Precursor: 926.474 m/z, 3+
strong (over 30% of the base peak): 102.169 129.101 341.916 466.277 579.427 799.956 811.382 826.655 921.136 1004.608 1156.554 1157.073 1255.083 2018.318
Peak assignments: 129.10: y1-18, 466.28: b4, 811.38: y7, 1156.55: y21(2+)
Hits:
* KSHLPVIIDPSHATGINWMVESMSK - low, 60%

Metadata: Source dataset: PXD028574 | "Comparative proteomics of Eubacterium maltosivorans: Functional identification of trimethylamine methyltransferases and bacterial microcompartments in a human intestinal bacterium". Biological source: Eubacterium maltosivorans. Recorded for this sample: material: cells; medium: basal medium with 2.5 g/L peptone and 2.5 g/L yeast extract; time: late exponential phase. Digestion: trypsin. Instrument: Orbitrap Exploris 480 (fragmentation by HCD).